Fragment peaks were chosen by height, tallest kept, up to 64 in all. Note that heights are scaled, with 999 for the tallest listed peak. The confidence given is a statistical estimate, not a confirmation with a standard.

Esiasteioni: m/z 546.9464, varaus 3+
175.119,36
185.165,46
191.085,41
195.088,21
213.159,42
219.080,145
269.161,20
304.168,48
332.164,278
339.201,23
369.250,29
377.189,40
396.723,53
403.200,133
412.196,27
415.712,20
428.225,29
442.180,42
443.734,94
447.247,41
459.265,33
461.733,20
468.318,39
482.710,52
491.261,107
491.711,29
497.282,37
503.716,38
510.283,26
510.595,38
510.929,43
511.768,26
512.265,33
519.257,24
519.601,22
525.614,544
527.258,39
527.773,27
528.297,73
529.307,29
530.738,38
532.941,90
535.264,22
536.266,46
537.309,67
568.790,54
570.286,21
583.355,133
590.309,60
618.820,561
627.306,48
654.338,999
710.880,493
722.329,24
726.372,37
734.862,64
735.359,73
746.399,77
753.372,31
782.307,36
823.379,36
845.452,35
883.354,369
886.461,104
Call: M[Oxidation]ALAGVGHPADLESVR
Assignment confidence: almost certain, 99%
Error: -1.3 ppm; Share of listed intensity explained: 64%; Cleavages seen: 8 of 15; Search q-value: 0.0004; Precursor neutral mass: 1637.817 Da
Annotation: 654.34 = y13²⁺; 618.82 = y12²⁺; 525.61 = precursor-CH4SO³⁺; 710.88 = y14²⁺; 332.16 = b3; 219.08 = b2; 403.20 = b4; 886.46 = y8; 443.73 = y8²⁺; 746.40 = y15²⁺; 735.36 = b8-H2O; 590.31 = y11²⁺; 304.17 = a3; 191.09 = a2; 377.19 = b8²⁺; 175.12 = y1; 512.27 = y9²⁺; 753.37 = b8; 339.20 = b4-CH4SO; 195.09 = int GH

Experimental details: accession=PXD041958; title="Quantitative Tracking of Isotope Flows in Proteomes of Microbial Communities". The study develops a proteomic stable isotope probing method that identifies and quantifies 15N incorporation into thousands of proteins from microbial community samples. It was validated with acid mine drainage biofilm standards of known 15N enrichment and then used to follow 15N flow from established into regrowing biofilms over time. These runs are repeat injections of one dynamic SIP sample at the first time point. Experimental condition: organism: acid mine drainage microbial community; material: biofilm; time: time point 0; setting: laboratory bioreactor, 40 °C, aerobic. enzyme=trypsin. Setup: LTQ Orbitrap Velos, CID.